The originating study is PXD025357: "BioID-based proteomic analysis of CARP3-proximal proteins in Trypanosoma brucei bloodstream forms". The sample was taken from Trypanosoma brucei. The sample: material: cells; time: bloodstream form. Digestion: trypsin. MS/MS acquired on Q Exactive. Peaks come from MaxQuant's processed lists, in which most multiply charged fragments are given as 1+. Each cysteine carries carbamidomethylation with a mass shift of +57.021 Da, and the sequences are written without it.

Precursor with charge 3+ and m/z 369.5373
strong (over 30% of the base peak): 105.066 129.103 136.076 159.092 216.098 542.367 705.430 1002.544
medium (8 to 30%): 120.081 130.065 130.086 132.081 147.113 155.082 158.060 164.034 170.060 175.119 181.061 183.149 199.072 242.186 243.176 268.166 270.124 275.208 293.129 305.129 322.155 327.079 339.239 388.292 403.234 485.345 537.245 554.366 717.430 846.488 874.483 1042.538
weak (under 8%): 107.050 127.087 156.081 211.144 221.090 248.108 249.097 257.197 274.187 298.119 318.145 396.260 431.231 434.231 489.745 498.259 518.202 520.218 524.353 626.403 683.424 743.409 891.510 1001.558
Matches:
1. SQWYGPLKK - near certain
Chemical formula: C53H79N13O13; Calculated mass: 1105.5920 Da; Mass error: -1.8 ppm; Order not shown by the fragments: S1-Q2
Assignments: 542.367 = y5 | 136.076 = immonium Y | 129.103 = y1-H2O | 705.430 = y6 | 159.092 = immonium W | 216.098 = b2 | 1002.544 = y8-NH3 | 275.208 = y2 | 485.345 = y4 | 147.113 = y1 | 130.086 = y1-NH3 | 874.483 = y7-NH3 | 268.166 = int. GPL | 243.176 = y4++ | 388.292 = y3 | 155.082 = int. GP | 199.072 = b2-NH3 | 242.186 = int. LK | 339.239 = int. PLK | 183.149 = int. PL-CO | 396.260 = int. GPLK | 257.197 = y2-H2O | 891.510 = y7 | 127.087 = int. GP-CO | 431.231 = int. YGPL | 318.145 = int. YGP | 211.144 = int. PL | 221.090 = int. YG